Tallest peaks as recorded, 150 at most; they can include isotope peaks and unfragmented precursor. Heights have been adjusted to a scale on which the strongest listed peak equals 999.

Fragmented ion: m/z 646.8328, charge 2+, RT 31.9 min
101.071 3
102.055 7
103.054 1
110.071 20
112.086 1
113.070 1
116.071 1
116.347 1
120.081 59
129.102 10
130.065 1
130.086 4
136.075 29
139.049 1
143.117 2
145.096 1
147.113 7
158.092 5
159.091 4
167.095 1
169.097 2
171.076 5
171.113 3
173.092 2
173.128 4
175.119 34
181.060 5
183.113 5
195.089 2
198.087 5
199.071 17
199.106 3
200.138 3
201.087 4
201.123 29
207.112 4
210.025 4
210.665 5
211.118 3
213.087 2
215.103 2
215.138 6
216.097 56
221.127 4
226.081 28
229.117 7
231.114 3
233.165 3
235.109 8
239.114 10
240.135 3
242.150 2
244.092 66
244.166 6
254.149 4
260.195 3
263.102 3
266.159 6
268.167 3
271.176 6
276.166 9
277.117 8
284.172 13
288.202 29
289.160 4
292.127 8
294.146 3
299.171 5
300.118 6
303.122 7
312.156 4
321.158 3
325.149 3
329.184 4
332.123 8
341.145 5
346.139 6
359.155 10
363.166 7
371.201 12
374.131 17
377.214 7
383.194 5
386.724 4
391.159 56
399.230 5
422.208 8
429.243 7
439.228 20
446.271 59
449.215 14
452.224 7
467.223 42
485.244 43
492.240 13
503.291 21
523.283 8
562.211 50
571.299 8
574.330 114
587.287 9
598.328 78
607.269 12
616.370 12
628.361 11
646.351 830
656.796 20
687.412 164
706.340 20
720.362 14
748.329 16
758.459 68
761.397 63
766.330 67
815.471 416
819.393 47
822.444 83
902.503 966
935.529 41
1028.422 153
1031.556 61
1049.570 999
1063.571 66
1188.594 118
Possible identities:
1) NEFSGALQGLTR	0.99
Elemental formula: C55H89N17O19; Mass error: -0.8 ppm; Cleavages seen: 8 of 11; Protein match: threonine--tRNA ligase (PPAR00522_LOCUS19218, A0A7S0VMW3); Residues: 433-444; Precursor neutral mass: 1291.651 Da
Fragment ions:
101.071,immonium Q
102.055,immonium E
112.086,immonium R-NH3
120.081,immonium F
143.117,int. GL-CO
158.092,y1-NH3
171.113,int. GL
175.119,y1
207.112,int. FS-CO
215.138,int. LT
216.097,a2
226.081,b2-H2O
235.109,int. FS
242.150,int. LQ
244.092,b2
276.166,y2
277.117,int. EF
292.127,int. FSG
299.171,int. LQG
363.166,a3
374.131,b3-NH3
391.159,b3
399.230,y8-H2O 2+
429.243,y4-NH3
446.271,y4
574.330,y5
687.412,y6
815.471,y8
902.503,y9
1031.556,y10-H2O
1049.570,y10

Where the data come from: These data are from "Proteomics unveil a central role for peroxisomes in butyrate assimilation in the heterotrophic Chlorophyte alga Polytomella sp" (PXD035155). Sample organism: Polytomella sp. SAG 198.80. Proteins were digested with trypsin. The instrument in this experiment was Q Exactive HF.